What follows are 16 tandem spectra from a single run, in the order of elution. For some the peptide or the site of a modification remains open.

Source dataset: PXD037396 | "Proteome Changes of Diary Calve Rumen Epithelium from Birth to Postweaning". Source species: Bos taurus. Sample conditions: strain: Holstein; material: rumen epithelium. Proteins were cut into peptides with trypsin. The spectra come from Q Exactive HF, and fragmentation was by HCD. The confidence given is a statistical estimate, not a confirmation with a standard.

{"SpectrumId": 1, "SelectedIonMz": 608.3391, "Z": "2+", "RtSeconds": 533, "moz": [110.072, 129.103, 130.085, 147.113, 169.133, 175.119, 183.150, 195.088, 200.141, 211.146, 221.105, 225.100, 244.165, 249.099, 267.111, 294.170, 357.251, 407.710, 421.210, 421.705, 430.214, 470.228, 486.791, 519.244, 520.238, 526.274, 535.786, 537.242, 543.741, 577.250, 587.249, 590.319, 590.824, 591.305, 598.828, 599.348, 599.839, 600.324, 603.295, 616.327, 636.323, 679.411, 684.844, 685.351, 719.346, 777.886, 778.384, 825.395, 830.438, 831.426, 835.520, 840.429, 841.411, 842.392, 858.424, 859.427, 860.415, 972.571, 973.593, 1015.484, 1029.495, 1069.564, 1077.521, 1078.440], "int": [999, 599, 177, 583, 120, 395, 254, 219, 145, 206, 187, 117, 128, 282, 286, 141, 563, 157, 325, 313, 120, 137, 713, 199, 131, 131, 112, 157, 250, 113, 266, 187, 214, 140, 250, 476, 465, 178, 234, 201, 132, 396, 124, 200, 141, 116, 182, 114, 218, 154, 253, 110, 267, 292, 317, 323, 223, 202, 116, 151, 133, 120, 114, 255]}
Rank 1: QNHRPPQPLK picked at isotope +1 (0.65); else QN(deam)HRPPQPLK (0.25); else Q(deam)NHRPPQPLK (0.10)
Fragment ions, assuming the first: 110.07 -> imm(H) | 129.10 -> y_1-H2O | 130.09 -> y_1-NH3 | 147.11 -> y_1 | 225.10 -> b_2-H2O | 357.25 -> y_3 | 421.21 -> b_7-NH3++ | 486.79 -> y_8++ | 519.24 -> b_4-NH3 | 526.27 -> b_9-NH3++ | 598.83 -> p-H2O++ | 679.41 -> y_6 | 830.44 -> a_7 | 835.52 -> y_7 | 840.43 -> b_7-H2O | 841.41 -> b_7-NH3 | 858.42 -> b_7 | 859.43 -> b_7 isotope | 972.57 -> y_8

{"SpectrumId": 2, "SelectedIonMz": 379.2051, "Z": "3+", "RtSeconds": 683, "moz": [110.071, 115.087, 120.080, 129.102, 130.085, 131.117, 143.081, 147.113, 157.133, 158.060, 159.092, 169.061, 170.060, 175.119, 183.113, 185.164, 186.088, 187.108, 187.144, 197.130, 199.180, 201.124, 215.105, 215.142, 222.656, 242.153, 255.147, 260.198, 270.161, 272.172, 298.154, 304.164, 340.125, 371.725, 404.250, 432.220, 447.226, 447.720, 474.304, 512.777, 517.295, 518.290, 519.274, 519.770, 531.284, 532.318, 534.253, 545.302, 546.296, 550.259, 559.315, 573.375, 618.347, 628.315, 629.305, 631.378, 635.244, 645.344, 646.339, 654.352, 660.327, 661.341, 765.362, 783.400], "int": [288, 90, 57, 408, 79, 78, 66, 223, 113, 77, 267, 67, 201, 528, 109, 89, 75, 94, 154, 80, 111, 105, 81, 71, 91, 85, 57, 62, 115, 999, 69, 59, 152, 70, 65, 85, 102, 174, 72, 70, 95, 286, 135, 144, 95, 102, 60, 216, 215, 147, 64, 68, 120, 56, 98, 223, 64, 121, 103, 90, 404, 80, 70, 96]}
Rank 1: KLESTSPM(ox)VK (0.35); else FNKDLEEIK (0.20); else KLESTSP(ox)MVK (0.10)
Fragment ions, assuming the first: 129.10 -> y_1-H2O | 130.09 -> y_1-NH3 | 147.11 -> y_1 | 447.72 -> y_8++ | 559.32 -> b_5 | 618.35 -> a_6 | 629.31 -> b_6-NH3 | 646.34 -> b_6 | 660.33 -> y_6-H2O

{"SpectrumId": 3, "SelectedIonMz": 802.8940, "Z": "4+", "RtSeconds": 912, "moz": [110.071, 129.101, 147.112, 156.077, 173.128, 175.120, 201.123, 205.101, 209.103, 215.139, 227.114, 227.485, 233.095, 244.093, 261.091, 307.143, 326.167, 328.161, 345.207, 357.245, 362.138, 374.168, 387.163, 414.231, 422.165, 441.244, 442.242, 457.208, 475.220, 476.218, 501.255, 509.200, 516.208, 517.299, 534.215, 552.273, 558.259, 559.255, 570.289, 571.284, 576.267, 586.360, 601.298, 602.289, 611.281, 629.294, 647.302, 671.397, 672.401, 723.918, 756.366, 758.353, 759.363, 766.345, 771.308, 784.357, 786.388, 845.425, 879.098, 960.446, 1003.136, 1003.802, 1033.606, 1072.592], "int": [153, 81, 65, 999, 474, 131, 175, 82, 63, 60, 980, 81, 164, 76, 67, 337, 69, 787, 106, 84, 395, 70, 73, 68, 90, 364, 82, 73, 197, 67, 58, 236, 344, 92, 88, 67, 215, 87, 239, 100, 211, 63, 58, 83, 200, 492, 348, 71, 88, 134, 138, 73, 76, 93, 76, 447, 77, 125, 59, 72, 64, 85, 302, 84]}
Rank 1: no peptide assigned

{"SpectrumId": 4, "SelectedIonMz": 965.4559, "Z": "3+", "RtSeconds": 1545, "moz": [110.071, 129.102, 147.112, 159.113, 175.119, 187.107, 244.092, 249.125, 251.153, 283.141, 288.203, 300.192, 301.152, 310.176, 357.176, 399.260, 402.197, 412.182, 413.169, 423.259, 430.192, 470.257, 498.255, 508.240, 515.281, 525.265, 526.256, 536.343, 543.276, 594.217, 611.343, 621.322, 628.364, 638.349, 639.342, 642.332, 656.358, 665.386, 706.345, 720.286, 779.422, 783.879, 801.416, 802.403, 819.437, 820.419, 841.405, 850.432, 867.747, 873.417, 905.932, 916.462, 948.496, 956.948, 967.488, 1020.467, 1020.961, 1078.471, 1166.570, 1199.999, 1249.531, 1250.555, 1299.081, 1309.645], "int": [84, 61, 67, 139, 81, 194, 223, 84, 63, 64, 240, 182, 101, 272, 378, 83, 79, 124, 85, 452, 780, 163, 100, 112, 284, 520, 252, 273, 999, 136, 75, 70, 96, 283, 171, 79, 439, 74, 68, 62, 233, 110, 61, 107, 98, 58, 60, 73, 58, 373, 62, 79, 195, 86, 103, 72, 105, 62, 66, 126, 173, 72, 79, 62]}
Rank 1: FEPGQSHAGVVQYSHNQMQEHVDLR picked at isotope +1 (0.30); else ELGEGRSTGEEEASQTPRPSASPAPPEK (0.20)
Fragment ions, assuming the first: 110.07 -> imm(H) | 175.12 -> y_1 | 249.13 -> a_2 | 288.20 -> y_2

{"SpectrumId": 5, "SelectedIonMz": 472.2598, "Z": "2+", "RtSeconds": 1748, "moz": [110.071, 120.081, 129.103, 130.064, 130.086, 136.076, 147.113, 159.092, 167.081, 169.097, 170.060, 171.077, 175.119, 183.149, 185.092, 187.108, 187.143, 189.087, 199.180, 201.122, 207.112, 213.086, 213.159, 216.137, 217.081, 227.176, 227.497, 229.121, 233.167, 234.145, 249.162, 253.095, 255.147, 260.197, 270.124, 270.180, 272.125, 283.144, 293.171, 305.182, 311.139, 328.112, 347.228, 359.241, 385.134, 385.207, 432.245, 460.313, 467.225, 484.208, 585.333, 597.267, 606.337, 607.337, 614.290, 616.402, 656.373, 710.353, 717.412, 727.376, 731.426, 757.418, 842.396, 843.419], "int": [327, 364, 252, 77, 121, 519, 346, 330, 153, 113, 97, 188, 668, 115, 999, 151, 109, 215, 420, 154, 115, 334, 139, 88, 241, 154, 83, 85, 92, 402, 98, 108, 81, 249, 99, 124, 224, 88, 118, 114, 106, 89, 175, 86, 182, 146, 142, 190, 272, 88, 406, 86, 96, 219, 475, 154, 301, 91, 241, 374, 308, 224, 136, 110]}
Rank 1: (+26)-DADGVLLSK (0.85)
Modifications: an acetaldehyde adduct on the N-terminus
Theoretical neutral mass: 942.5022 Da
Precursor error: +3.0 ppm
Intensity explained: 31%
Cleavages seen: 7 of 8
Fragment ions: 129.10 -> y_1-H2O | 130.09 -> y_1-NH3 | 147.11 -> y_1 | 185.09 -> a_2 | 213.09 -> b_2 | 216.14 -> y_2-H2O | 234.15 -> y_2 | 270.18 -> int GVL | 272.13 -> int DGV | 328.11 -> b_3 | 347.23 -> y_3 | 385.13 -> b_4 | 385.21 -> int DGVL | 460.31 -> y_4 | 484.21 -> b_5 | 616.40 -> y_6 | 731.43 -> y_7

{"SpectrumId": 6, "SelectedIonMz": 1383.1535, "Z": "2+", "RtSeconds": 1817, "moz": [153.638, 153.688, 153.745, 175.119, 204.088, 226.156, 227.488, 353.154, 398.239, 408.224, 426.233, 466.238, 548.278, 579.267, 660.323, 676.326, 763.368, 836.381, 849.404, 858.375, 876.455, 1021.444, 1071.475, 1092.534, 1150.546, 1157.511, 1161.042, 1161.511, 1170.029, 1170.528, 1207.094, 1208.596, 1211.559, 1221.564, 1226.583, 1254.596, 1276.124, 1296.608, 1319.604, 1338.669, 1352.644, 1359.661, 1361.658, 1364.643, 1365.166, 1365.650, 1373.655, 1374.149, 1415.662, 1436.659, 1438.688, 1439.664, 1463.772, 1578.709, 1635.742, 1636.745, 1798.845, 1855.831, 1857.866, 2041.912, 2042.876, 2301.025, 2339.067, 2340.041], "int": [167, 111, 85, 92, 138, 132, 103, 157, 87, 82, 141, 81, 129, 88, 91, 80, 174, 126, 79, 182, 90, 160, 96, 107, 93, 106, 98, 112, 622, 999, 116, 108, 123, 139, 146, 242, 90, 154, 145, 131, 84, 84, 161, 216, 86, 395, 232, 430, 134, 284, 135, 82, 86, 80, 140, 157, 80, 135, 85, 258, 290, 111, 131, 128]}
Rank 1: ATGPVPTVGEGYGYGHESELSQGSSAAR picked at isotope +1 (0.99)
Modifications: none
Molecular formula: C117H178N34O44
Theoretical neutral mass: 2763.2736 Da
Intensity explained: 49%
Cleavages seen: 14 of 27
Fragment ions: 175.12 -> y_1 | 398.24 -> a_5 | 408.22 -> b_5-H2O | 426.23 -> b_5 | 548.28 -> y_6 | 676.33 -> y_7 | 763.37 -> y_8 | 876.46 -> y_9 | 1021.44 -> y_20++ | 1092.53 -> y_11 | 1161.04 -> y_23-H2O++ | 1161.51 -> y_23-NH3++ | 1170.03 -> y_23++ | 1170.53 -> y_23++ isotope | 1221.56 -> y_12 | 1296.61 -> y_26++ | 1373.66 -> p-H2O++ | 1374.15 -> p-NH3++ | 1415.66 -> y_14 | 1578.71 -> y_15 | 1635.74 -> y_16 | 1636.75 -> y_16 isotope | 1855.83 -> y_18 | 2041.91 -> y_20 | 2339.07 -> y_23

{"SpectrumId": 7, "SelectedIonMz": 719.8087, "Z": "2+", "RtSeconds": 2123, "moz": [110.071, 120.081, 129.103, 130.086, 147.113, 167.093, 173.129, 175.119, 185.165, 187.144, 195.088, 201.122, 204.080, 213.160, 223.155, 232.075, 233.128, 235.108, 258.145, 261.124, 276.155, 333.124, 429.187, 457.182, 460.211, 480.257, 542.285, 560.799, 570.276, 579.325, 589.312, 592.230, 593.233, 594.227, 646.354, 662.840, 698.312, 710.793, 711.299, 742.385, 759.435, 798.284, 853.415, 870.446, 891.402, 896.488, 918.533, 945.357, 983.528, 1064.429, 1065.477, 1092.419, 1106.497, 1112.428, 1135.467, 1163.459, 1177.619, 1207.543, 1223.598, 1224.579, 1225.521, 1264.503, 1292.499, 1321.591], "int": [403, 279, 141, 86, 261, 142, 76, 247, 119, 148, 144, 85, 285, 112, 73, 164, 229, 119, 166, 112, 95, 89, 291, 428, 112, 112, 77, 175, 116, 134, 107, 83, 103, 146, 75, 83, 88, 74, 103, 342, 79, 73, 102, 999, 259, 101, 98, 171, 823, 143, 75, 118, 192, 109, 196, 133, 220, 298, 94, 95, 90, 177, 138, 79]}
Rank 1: unassigned

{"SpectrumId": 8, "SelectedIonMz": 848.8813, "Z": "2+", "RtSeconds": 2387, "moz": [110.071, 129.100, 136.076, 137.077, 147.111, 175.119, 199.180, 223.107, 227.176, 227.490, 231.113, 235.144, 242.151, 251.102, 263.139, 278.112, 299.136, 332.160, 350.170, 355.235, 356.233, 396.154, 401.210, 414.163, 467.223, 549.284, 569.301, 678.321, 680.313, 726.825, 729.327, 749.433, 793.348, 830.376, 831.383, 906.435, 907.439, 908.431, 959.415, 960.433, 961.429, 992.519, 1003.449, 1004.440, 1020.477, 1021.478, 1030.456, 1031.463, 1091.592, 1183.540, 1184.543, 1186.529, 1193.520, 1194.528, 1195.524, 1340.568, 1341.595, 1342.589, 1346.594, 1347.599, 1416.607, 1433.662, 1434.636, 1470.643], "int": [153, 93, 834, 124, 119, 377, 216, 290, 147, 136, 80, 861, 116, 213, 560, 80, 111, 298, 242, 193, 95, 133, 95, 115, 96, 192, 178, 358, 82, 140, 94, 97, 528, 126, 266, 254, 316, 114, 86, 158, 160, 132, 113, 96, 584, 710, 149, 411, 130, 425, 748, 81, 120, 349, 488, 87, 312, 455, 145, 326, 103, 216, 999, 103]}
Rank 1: VYSYYN(deam)LDETC(cam)IR (0.60); else VYSYYNLDETC(cam)IR picked at isotope +1 (0.20)
Fragment ions, assuming the first: 136.08 -> imm(Y) | 137.08 -> imm(Y) isotope | 175.12 -> y_1 | 223.11 -> int YS-CO | 235.14 -> a_2 | 251.10 -> int YS | 263.14 -> b_2 | 332.16 -> b_3-H2O | 350.17 -> b_3 | 549.28 -> y_4 | 678.32 -> y_5 | 793.35 -> y_6 | 906.44 -> y_7 | 1003.45 -> y_8-H2O | 1004.44 -> y_8-NH3 | 1021.48 -> y_8 | 1184.54 -> y_9 | 1347.60 -> y_10 | 1416.61 -> y_11-H2O | 1434.64 -> y_11

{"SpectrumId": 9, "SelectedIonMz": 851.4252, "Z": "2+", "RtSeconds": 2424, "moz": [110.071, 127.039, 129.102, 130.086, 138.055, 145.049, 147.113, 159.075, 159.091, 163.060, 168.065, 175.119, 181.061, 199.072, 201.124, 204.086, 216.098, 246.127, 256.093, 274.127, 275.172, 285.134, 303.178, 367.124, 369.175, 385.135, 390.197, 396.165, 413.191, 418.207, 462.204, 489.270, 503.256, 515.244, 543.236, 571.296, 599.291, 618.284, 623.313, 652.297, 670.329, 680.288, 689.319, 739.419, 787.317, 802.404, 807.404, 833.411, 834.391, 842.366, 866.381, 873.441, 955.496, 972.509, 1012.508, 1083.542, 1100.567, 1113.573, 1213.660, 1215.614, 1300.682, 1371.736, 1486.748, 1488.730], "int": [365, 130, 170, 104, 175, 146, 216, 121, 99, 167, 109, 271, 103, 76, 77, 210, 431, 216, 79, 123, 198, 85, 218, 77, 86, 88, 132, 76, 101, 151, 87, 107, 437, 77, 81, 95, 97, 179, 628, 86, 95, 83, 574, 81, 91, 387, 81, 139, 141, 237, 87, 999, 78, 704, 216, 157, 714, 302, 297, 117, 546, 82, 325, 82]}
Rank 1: SQN(deam)ASLQVAIADAEQR (0.98)
Modifications: deamidation on N3
Molecular formula: C69H116N22O28
Theoretical neutral mass: 1700.8329 Da
Precursor error: +1.7 ppm
Intensity explained: 50%
Cleavages seen: 12 of 15
Fragment ions: 159.08 -> int AS | 175.12 -> y_1 | 199.07 -> b_2-NH3 | 201.12 -> int SL | 216.10 -> b_2 | 303.18 -> y_2 | 385.14 -> b_4-NH3 | 503.26 -> y_4 | 618.28 -> y_5 | 689.32 -> y_6 | 802.40 -> y_7 | 873.44 -> y_8 | 972.51 -> y_9 | 1083.54 -> y_10-NH3 | 1100.57 -> y_10 | 1213.66 -> y_11 | 1300.68 -> y_12 | 1486.75 -> y_14

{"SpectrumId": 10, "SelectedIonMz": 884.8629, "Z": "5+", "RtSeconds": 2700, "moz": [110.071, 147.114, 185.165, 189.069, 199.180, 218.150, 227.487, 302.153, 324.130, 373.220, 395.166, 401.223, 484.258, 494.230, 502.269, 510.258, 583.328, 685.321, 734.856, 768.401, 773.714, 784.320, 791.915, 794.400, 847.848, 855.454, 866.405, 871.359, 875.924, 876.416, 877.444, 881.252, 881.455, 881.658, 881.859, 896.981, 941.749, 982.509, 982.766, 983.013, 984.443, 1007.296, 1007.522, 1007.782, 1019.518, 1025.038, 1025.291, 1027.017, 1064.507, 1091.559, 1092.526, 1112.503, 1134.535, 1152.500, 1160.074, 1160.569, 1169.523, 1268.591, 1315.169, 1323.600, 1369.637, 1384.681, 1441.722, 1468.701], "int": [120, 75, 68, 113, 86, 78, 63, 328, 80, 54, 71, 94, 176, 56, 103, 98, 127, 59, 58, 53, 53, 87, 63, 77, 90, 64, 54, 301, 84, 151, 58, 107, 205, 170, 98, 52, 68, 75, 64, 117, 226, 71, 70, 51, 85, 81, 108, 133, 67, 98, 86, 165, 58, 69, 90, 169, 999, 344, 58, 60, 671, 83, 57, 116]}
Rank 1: EGHAVYPQLRPGYIPIPVLHEGAPSRPHPVFAYSQPGTQR picked at isotope +1 (0.55)
Fragment ions: 110.07 -> imm(H) | 324.13 -> b_3 | 395.17 -> b_4 | 494.23 -> b_5 | 734.86 -> b_13++ | 773.71 -> y_21+++ | 881.25 -> p-NH3^5 | 881.46 -> p-NH3^5 isotope | 881.66 -> p-NH3^5 2nd isotope | 881.86 -> p-NH3^5 3rd isotope | 1027.02 -> y_19++ | 1091.56 -> y_20++ | 1160.07 -> y_21++ | 1160.57 -> y_21++ isotope

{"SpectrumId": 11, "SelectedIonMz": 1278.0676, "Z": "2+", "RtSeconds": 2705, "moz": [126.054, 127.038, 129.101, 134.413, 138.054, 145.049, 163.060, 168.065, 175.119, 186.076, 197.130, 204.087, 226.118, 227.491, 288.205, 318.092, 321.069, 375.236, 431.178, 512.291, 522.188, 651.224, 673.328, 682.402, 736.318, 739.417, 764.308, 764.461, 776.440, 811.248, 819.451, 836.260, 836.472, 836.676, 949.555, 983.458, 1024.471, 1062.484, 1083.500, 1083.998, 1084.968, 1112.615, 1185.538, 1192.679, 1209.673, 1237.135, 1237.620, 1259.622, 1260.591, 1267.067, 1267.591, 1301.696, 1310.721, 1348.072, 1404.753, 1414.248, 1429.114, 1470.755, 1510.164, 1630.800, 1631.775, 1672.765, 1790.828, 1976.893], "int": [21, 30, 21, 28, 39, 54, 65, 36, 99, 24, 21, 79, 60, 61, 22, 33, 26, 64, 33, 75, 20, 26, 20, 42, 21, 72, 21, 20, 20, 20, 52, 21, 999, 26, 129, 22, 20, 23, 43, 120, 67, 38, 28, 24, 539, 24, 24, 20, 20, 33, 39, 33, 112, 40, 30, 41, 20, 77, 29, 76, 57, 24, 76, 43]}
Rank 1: ISDDFGEC(cam)C(cam)C(cam)TPYLPGGLHSLR picked at isotope +1 (0.99)
Modifications: carbamidomethylation on C8, carbamidomethylation on C9 and carbamidomethylation on C10
Molecular formula: C108H164N30O36S3
Theoretical neutral mass: 2553.1087 Da
Intensity explained: 65%
Cleavages seen: 16 of 21
Fragment ions: 175.12 -> y_1 | 288.21 -> y_2 | 318.09 -> int SDD | 321.07 -> int C(cam)C(cam) | 375.24 -> y_3 | 431.18 -> b_4 | 512.29 -> y_4 | 682.40 -> y_6 | 736.32 -> a_7 | 739.42 -> y_7 | 764.31 -> b_7 | 819.45 -> y_8-NH3 | 836.47 -> y_8 | 949.56 -> y_9 | 1062.48 -> y_18++ | 1112.62 -> y_10 | 1209.67 -> y_11 | 1310.72 -> y_12 | 1470.76 -> y_13 | 1630.80 -> y_14 | 1790.83 -> y_15 | 1976.89 -> y_17

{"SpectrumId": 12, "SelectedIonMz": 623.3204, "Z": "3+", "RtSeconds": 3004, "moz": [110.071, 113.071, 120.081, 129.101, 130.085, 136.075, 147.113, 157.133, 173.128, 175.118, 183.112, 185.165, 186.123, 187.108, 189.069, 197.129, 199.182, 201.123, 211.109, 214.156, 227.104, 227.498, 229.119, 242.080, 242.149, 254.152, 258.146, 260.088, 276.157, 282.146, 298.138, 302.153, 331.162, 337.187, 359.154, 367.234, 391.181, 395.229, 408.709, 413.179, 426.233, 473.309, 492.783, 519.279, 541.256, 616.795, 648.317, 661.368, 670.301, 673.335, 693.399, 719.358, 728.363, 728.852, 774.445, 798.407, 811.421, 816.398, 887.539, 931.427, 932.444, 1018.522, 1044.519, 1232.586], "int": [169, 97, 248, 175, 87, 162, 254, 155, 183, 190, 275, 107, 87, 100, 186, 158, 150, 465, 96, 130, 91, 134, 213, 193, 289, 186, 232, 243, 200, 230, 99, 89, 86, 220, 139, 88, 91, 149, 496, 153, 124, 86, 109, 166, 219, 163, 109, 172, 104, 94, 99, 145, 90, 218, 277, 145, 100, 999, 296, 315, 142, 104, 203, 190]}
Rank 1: D(-h2o)LAIQLGMLDPAEKDEK (0.80)
Fragment ions: 129.10 -> y_1-H2O | 130.09 -> y_1-NH3 | 147.11 -> y_1 | 183.11 -> a_2 | 189.07 -> int GM | 201.12 -> int LD-CO | 211.11 -> b_2 | 214.16 -> int IQ-CO | 229.12 -> int LD | 242.15 -> int IQ | 254.15 -> a_3 | 258.15 -> y_2-H2O | 276.16 -> y_2 | 282.15 -> b_3 | 298.14 -> int PAE | 302.15 -> int LGM | 367.23 -> a_4 | 391.18 -> y_3 | 395.23 -> b_4 | 408.71 -> y_7++ | 426.23 -> int PAEK | 519.28 -> y_4 | 616.80 -> y_11++ | 648.32 -> y_5 | 670.30 -> int PAEKDE | 673.34 -> y_12++ | 693.40 -> b_7 | 719.36 -> y_6 | 728.36 -> y_13-H2O++ | 728.85 -> y_13-NH3++ | 798.41 -> y_7-H2O | 816.40 -> y_7 | 931.43 -> y_8 | 1044.52 -> y_9 | 1232.59 -> y_11

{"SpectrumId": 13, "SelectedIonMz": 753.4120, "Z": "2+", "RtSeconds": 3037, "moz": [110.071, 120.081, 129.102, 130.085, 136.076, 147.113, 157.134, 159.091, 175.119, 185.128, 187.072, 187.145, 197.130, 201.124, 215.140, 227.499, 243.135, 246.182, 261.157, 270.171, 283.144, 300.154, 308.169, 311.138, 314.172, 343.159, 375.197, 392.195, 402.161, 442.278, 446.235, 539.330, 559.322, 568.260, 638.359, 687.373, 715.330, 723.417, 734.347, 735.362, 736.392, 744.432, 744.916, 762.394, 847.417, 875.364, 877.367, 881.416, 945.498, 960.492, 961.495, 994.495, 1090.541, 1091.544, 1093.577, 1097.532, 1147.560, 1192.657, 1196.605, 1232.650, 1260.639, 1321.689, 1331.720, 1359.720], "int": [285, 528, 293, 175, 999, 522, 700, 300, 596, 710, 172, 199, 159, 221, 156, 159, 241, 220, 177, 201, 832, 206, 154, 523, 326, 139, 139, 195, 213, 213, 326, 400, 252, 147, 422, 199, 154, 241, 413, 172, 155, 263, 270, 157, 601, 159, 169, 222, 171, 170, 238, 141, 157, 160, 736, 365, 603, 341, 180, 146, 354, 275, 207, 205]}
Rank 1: ALEVGGDLQLELVK plus a sodium ion in place of a proton (+21.982 Da), site not determined (0.40)
Fragment ions: 129.10 -> y_1-H2O | 130.09 -> y_1-NH3 | 147.11 -> y_1 | 157.13 -> a_2 | 185.13 -> b_2 | 246.18 -> y_2 | 314.17 -> b_3 | 343.16 -> int EVGG | 1093.58 -> y_10 | 1147.56 -> b_11 | 1192.66 -> y_11 | 1232.65 -> a_12 | 1260.64 -> b_12 | 1321.69 -> y_12 | 1331.72 -> a_13 | 1359.72 -> b_13

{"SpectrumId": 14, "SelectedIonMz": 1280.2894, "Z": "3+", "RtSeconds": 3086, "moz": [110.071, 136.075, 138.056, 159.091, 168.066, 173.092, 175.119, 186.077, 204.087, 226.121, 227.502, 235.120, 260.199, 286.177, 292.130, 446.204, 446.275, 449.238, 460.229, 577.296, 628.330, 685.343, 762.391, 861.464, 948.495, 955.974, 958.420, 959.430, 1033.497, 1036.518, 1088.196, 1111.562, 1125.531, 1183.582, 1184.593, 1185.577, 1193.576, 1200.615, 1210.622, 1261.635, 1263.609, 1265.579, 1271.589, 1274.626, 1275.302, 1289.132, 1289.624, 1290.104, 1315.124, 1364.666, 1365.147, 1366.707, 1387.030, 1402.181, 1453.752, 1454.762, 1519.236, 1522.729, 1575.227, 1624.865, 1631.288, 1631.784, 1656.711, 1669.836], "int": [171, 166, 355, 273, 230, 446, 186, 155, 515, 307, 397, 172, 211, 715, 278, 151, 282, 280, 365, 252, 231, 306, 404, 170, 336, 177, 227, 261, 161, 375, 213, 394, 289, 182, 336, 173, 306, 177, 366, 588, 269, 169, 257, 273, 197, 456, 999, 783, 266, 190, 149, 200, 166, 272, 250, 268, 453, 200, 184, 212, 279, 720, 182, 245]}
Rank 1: not identified

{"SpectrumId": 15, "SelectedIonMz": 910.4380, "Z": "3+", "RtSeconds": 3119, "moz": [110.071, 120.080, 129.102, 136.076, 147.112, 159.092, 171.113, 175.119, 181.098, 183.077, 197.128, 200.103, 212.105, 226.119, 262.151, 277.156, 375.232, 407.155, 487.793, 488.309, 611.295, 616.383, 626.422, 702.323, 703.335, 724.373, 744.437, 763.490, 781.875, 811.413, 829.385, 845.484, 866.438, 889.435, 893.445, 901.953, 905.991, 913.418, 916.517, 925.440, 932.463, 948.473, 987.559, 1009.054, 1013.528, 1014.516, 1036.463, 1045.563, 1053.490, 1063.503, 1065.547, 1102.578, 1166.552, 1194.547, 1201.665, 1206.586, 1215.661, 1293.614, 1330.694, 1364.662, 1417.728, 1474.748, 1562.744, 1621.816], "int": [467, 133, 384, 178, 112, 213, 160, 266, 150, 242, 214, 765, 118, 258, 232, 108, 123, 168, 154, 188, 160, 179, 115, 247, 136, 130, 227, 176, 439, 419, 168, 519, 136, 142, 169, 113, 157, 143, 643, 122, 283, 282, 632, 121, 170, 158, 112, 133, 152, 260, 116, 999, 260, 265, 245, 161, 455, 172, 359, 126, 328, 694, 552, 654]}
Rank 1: KNPM(ox)TNYSTIPTAVMDHSISAFMR picked at isotope +1 (0.70); else KNP(ox)MTNYSTIPTAVMDHSISAFMR picked at isotope +1 (0.30)
Fragment ions, assuming the first: 110.07 -> imm(H) | 120.08 -> imm(F) | 136.08 -> imm(Y) | 175.12 -> y_1 | 226.12 -> b_2-NH3 | 611.30 -> y_5 | 702.32 -> b_6 | 724.37 -> y_6 | 781.88 -> y_14++ | 811.41 -> y_7 | 829.39 -> y_22+++ | 932.46 -> y_17++ | 948.47 -> y_8 | 1063.50 -> y_9 | 1166.55 -> b_10 | 1194.55 -> y_10 | 1293.61 -> y_11 | 1364.66 -> b_12 | 1562.74 -> y_14

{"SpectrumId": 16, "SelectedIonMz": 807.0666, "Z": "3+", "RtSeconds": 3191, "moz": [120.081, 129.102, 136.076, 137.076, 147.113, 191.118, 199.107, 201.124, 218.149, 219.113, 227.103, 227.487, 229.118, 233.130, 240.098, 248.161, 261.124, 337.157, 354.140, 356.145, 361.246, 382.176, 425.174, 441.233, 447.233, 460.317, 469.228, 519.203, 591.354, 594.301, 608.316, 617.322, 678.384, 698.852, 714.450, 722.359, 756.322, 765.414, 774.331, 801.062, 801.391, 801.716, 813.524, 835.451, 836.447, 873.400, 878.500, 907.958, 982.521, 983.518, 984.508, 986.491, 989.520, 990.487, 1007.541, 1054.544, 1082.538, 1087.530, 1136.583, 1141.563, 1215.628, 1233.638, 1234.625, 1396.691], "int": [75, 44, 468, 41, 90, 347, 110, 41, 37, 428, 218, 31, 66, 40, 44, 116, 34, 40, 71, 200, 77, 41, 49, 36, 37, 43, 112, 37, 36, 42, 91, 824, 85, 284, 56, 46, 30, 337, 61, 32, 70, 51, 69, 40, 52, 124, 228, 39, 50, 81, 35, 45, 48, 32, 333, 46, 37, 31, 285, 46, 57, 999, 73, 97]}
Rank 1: QQNAYGGFSSTQDTVVALQALAK with a sodium ion in place of a proton (+21.982 Da); the site is not settled (0.40)
Fragment ions: 120.08 -> imm(F) | 129.10 -> y_1-H2O | 136.08 -> imm(Y) | 147.11 -> y_1 | 201.12 -> y_2-NH3 | 218.15 -> y_2 | 240.10 -> b_2-NH3 | 354.14 -> b_3-NH3 | 425.17 -> b_4-NH3 | 714.45 -> y_7 | 801.06 -> p-H2O+++ | 801.39 -> p-NH3+++ | 813.52 -> y_8 | 907.96 -> y_18++